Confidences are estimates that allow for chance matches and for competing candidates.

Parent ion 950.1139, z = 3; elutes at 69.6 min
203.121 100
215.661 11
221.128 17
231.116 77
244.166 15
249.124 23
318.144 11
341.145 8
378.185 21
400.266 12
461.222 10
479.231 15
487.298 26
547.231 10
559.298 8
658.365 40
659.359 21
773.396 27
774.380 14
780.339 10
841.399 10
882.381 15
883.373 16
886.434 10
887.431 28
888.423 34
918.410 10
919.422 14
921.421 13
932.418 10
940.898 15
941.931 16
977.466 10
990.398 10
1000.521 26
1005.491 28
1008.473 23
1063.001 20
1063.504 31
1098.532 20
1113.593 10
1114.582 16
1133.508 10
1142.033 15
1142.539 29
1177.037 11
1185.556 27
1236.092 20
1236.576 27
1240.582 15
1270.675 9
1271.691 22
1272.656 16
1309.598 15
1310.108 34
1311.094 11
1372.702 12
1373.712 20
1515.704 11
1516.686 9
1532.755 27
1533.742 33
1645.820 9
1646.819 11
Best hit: MVFTSSADGGSYIC(cam)TGTLLNN(deam)GNSPKR
Confidence: 0.95
Mods: carbamidomethylation on C14 and deamidation on N21
Share of listed intensity explained: 64%
Bonds covered: 18 of 26
Observed mass: 2847.320 Da
Peak assignments:
203.121	a2
221.128	internal FT-CO
231.116	b2
249.124	internal FT
378.185	b3
400.266	y3
461.222	b4-H2O
479.231	b4
487.298	y4
658.365	y6
773.396	y7
887.431	y8
1000.521	y9
1005.491	y19++
1063.001	y20++
1063.504	y20++ iso1
1098.532	y21++
1113.593	y10
1133.508	y22-NH3++
1142.033	y22++
1142.539	y22++ iso1
1177.037	y23-NH3++
1185.556	y23++
1236.092	y24++
1271.691	y12
1309.598	y25++
1310.108	y25++ iso1
1372.702	y13
1373.712	y13 iso1
1515.704	y14-NH3
1532.755	y14
1645.820	y15
1646.819	y15 iso1

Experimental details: The protein sample was treated with trypsin for digestion. Fragment spectra were generated by HCD and measured on Q Exactive HF-X.